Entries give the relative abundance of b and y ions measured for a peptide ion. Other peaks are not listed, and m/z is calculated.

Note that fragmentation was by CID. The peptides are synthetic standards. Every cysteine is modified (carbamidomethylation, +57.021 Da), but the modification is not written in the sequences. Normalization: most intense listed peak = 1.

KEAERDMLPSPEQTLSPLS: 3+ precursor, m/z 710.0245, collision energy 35
219.134 [0.01] (y2); 258.145 [0.02] (b2); 316.187 [0.17] (y3); 329.182 [0.01] (b3); 365.180 [0.04] (b6++);
403.219 [0.12] (y4); 458.225 [0.04] (b4); 487.242 [0.10] (b8++); 516.303 [0.06] (y5); 535.769 [0.12] (b9++);
579.285 [0.23] (b10++); 614.326 [0.09] (b5); 617.350 [0.13] (y6); 692.332 [1.00] (b12++); 729.353 [0.04] (b6);
745.409 [0.07] (y7); 756.362 [0.07] (b13++); 806.885 [0.07] (b14++); 835.925 [0.05] (y15++); 860.393 [0.05] (b7);
863.427 [0.39] (b15++); 874.452 [0.04] (y8); 900.446 [0.13] (y16++); 955.470 [0.38] (b17++); 971.504 [0.08] (y9);
973.477 [0.05] (b8); 1000.486 [0.21] (y18++); 1012.012 [0.36] (b18++); 1058.536 [0.05] (y10); 1070.530 [0.04] (b9);
1155.589 [0.04] (y11); 1157.562 [0.02] (b10); 1268.673 [0.01] (y12); 1383.657 [0.01] (b12); 1511.716 [0.01] (b13);
1725.848 [0.01] (b15)

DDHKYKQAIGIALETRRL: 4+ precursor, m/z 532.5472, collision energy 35
166.077 [0.01] (b4+++); 182.455 [0.01] (y4+++); 220.431 [0.01] (b5+++); 225.470 [0.01] (y5+++); 231.061 [0.02] (b2);
263.129 [0.04] (b6+++); 263.164 [0.04] (y6+++); 273.180 [0.43] (y4++); 288.203 [0.04] (y2); 324.538 [0.01] (y8+++);
329.495 [0.01] (b8+++); 330.143 [0.02] (b5++); 343.545 [0.07] (y9+++); 367.189 [0.02] (b9+++); 368.120 [0.05] (b3);
381.240 [0.03] (y10+++); 386.196 [0.10] (b10+++); 394.190 [0.13] (b6++); 394.243 [0.13] (y6++); 429.761 [0.10] (y7++);
444.304 [0.01] (y3); 458.220 [0.22] (b7++); 485.265 [0.09] (b13+++); 486.303 [0.20] (y8++); 490.303 [0.11] (y13+++);
493.738 [0.16] (b8++); 496.215 [0.20] (b4); 514.814 [0.80] (y9++); 544.658 [0.10] (y14+++); 545.352 [0.07] (y4);
550.280 [0.26] (b9++); 571.356 [0.42] (y10++); 578.791 [0.03] (b10++); 587.356 [0.10] (y15+++); 606.875 [1.00] (y11++);
633.043 [0.25] (y16+++); 635.333 [0.09] (b11++); 659.278 [0.06] (b5); 666.029 [0.04] (b17+++); 670.852 [0.53] (b12++);
670.904 [0.53] (y12++); 671.385 [0.53] (y17+++); 674.394 [0.03] (y5); 727.394 [0.05] (b13++); 734.952 [0.09] (y13++);
787.373 [0.06] (b6); 787.478 [0.06] (y6); 791.915 [0.12] (b14++); 816.483 [0.06] (y14++); 842.439 [0.01] (b15++);
858.516 [0.01] (y7); 880.531 [0.01] (y15++); 915.432 [0.01] (b7); 920.489 [0.01] (b16++); 971.600 [0.01] (y8);
986.469 [0.01] (b8); 1028.621 [0.01] (y9); 1099.553 [0.01] (b9); 1141.705 [0.01] (y10); 1156.575 [0.01] (b10);
1212.742 [0.01] (y11); 1269.659 [0.01] (b11); 1453.780 [0.01] (b13)

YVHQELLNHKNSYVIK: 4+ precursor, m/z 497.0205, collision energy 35
147.113 [0.01] (y1); 180.136 [0.01] (y3++); 260.197 [0.02] (y2); 261.668 [0.01] (y4++); 263.139 [0.07] (b2);
284.504 [0.01] (y7+++); 329.153 [0.05] (b5++); 330.191 [0.01] (y8+++); 359.265 [0.06] (y3); 368.205 [0.02] (y9+++);
385.695 [0.07] (b6++); 400.198 [0.09] (b3); 405.900 [0.06] (y10+++); 421.560 [0.04] (b10+++); 426.253 [0.07] (y7++);
442.237 [0.02] (b7++); 443.594 [0.17] (y11+++); 459.574 [0.06] (b11+++); 486.609 [0.06] (y12+++); 488.585 [0.51] (b12+++);
522.329 [0.03] (y4); 528.257 [0.03] (b4); 529.295 [0.04] (y13+++); 542.939 [0.09] (b13+++); 551.804 [0.25] (y9++);
574.981 [1.00] (y14+++); 575.962 [0.53] (b14+++); 608.346 [0.83] (y10++); 609.361 [0.11] (y5); 613.656 [0.01] (b15+++);
631.836 [0.05] (b10++); 657.299 [0.10] (b5); 664.888 [0.08] (y11++); 688.857 [0.04] (b11++); 723.404 [0.08] (y6);
729.409 [0.03] (y12++); 732.373 [0.03] (b12++); 770.383 [0.07] (b6); 793.438 [0.04] (y13++); 851.499 [0.01] (y7);
861.968 [0.01] (y14++); 863.439 [0.07] (b14++); 883.467 [0.01] (b7); 911.502 [0.01] (y15++); 988.557 [0.01] (y8);
997.510 [0.01] (b8); 1102.600 [0.01] (y9)

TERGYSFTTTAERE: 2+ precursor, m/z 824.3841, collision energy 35
231.098 [0.01] (b2); 304.162 [0.12] (y2); 387.199 [0.08] (b3); 404.196 [0.01] (y7++); 421.196 [0.01] (b7++);
433.204 [0.03] (y3); 444.220 [0.02] (b4); 471.719 [0.01] (b8++); 504.241 [0.06] (y4); 521.246 [0.01] (y9++);
522.243 [0.01] (b9++); 602.778 [0.01] (y10++); 605.289 [0.08] (y5); 607.283 [0.04] (b5); 608.286 [0.01] (b11++);
631.288 [0.01] (y11++); 694.315 [0.06] (b6); 706.337 [0.11] (y6); 709.339 [1.00] (y12++); 750.857 [0.34] (b13++);
773.860 [0.03] (y13++); 807.384 [0.16] (y7); 841.384 [0.07] (b7); 942.432 [0.09] (b8); 954.453 [0.16] (y8);
1041.485 [0.29] (y9); 1043.479 [0.08] (b9); 1144.527 [0.08] (b10); 1204.548 [0.08] (y10); 1215.564 [0.12] (b11);
1261.570 [0.39] (y11); 1344.607 [0.25] (b12); 1417.671 [0.01] (y12); 1500.708 [0.01] (b13)

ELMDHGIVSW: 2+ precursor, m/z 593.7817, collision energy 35
205.097 [0.33] (y1); 243.134 [0.01] (b2); 292.129 [1.00] (y2); 313.634 [0.01] (b5++); 342.145 [0.01] (b6++);
349.685 [0.01] (y6++); 374.174 [0.01] (b3); 391.198 [0.25] (y3); 398.687 [0.01] (b7++); 407.198 [0.01] (y7++);
448.221 [0.03] (b8++); 472.718 [0.01] (y8++); 489.201 [0.01] (b4); 491.737 [0.20] (b9++); 504.282 [0.03] (y4);
529.260 [0.01] (y9++); 561.303 [0.03] (y5); 626.260 [0.01] (b5); 683.282 [0.01] (b6); 698.362 [0.01] (y6);
796.366 [0.25] (b7); 813.389 [0.02] (y7); 895.434 [0.60] (b8); 944.429 [0.02] (y8); 982.466 [0.24] (b9);
1057.514 [0.01] (y9)

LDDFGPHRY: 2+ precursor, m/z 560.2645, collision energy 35
182.081 [0.01] (y1); 229.118 [0.08] (b2); 286.651 [0.06] (y4++); 315.161 [0.09] (y5++); 338.182 [0.26] (y2);
344.145 [0.30] (b3); 388.696 [0.77] (y6++); 446.209 [1.00] (y7++); 469.728 [0.67] (b8++); 475.241 [0.06] (y3);
491.214 [0.06] (b4); 503.723 [0.23] (y8++); 548.235 [0.10] (b5); 572.294 [0.43] (y4); 629.315 [0.65] (y5);
645.288 [0.01] (b6); 776.384 [0.30] (y6); 782.347 [0.19] (b7); 891.411 [0.12] (y7); 938.448 [0.02] (b8);
1006.438 [0.04] (y8)

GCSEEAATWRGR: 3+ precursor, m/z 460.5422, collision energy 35
175.119 [0.01] (y1); 218.059 [0.62] (b2); 232.140 [0.01] (y2); 287.664 [0.02] (y4++); 305.091 [0.09] (b3);
338.188 [0.08] (y5++); 373.706 [0.07] (y6++); 388.242 [0.06] (y3); 409.225 [0.20] (y7++); 434.134 [0.06] (b4);
473.746 [0.57] (y8++); 538.268 [1.00] (y9++); 563.177 [0.06] (b5); 574.743 [0.01] (b10++); 661.799 [0.02] (y11++);
675.369 [0.01] (y5); 705.251 [0.02] (b7); 746.406 [0.01] (y6); 806.299 [0.01] (b8)

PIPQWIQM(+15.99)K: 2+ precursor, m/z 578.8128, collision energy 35
211.144 [0.06] (b2); 294.148 [0.01] (y2); 308.197 [0.01] (b3); 422.207 [0.01] (y3); 425.218 [0.01] (y6++);
436.255 [0.01] (b4); 473.744 [1.00] (y7++); 530.286 [0.01] (y8++); 535.291 [0.02] (y4); 622.335 [0.01] (b5);
721.370 [0.03] (y5); 735.419 [0.03] (b6); 849.429 [0.01] (y6); 863.477 [0.01] (b7); 946.482 [0.42] (y7);
1010.513 [0.01] (b8); 1059.566 [0.01] (y8)